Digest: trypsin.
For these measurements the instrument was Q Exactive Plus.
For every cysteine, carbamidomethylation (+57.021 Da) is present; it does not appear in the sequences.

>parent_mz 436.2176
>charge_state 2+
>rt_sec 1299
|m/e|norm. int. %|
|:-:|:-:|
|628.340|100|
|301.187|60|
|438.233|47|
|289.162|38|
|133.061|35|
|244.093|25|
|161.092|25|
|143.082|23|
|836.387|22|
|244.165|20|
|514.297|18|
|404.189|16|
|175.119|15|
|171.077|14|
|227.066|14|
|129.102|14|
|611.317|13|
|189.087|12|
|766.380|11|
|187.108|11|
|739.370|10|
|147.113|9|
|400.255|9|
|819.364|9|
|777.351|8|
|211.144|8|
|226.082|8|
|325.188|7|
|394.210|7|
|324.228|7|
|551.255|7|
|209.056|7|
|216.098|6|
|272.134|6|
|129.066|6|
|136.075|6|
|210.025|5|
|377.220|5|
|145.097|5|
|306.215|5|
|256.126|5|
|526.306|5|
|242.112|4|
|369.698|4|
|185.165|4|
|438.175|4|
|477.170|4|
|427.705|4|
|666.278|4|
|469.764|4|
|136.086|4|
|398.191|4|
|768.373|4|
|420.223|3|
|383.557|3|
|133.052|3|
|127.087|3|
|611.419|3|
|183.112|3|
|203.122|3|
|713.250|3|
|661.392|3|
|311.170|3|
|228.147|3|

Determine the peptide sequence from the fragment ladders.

The precursor appears at m/z 436.2176 with charge 2+; its neutral mass is 870.421 Da.

y ions in order from the C-terminus, measured from water plus a proton (19.018):
y1 147.113: +128.095 = K
y2 244.165: +97.052 = P
y3 301.187: +57.022 = G
y4 400.255: +99.068 = V
y5 514.297: +114.042 = N
y6 628.340: +114.043 = N
What remains between the final y ion and the whole peptide (MH+)? 243.09 = a mass that would fit D + Q, or E + N, or G + W

What the steps support is [243.09]NNVGPK; they leave the rest open.

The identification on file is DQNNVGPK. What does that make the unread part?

243.09 Da is DQ, whose residues add up to 243.086.
Calculated mass 870.420 Da; observed 870.421 Da.

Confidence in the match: 99%
Peak assignments: y1 at 147.113, y2 at 244.165, y3 at 301.187, y4 at 400.255, y5 at 514.297, y6 at 628.340, b2 at 244.093, y1-H2O at 129.102, y6-NH3 at 611.317, y7-NH3 at 739.370, b2-H2O at 226.082, b2-NH3 at 227.066, a2 at 216.098, precursor-NH3^2 at 427.705